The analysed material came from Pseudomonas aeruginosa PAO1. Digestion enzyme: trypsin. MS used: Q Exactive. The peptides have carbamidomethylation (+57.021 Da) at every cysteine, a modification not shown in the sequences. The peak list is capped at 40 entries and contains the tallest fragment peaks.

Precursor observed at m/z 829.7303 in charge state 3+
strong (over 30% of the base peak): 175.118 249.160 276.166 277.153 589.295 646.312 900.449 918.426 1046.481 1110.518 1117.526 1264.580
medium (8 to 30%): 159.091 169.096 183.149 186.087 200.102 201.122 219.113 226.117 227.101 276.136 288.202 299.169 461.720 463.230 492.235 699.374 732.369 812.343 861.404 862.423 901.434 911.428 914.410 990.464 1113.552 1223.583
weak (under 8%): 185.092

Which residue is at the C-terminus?
Residue: arginine (R).

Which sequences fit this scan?
YLFDASDVAQLFAGAGSQGPSETR [0.99]

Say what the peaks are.
y1 at 175.118, y2 at 276.166, y4 at 492.235, y5 at 589.295, y6 at 646.312, y8 at 861.404, y9 at 918.426, y11 at 1046.481, y12 at 1117.526, y13 at 1264.580, b2 at 277.153, b7 at 812.343, b8 at 911.428, b10 at 1110.518, b11 at 1223.583, a2 at 249.160, int. PS at 185.092, int. QG at 186.087, int. AQ at 200.102, int. FA at 219.113, int. VAQ at 299.169

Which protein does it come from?
33 kDa chaperonin (hslO, Q9HTZ6), residues 273 to 296.

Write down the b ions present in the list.
b2, b7, b8, b10 and b11.

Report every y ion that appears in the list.
y1, y2, y4, y5, y6, y8, y9, y11, y12 and y13.